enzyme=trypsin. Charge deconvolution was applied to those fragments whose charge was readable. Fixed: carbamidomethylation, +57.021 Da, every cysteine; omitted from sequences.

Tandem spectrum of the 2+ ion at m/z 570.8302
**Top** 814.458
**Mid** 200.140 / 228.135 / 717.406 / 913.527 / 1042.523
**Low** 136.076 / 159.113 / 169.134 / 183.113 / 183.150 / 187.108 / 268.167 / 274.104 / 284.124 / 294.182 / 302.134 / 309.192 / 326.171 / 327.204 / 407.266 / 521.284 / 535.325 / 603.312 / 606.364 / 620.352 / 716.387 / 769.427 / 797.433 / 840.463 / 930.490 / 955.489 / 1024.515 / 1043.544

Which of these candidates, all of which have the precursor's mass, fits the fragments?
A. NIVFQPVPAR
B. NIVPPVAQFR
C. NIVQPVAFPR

Choice B (NIVPPVAQFR).

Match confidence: secure, 99%
Assignments: 521.284 (y4), 620.352 (y5), 717.406 (y6), 814.458 (y7), 913.527 (y8), 228.135 (b2), 327.204 (b3), 797.433 (y7-NH3), 309.192 (b3-H2O), 200.140 (a2), 268.167 (internal-PVA), 294.182 (internal-VPP), 407.266 (internal-IVPP)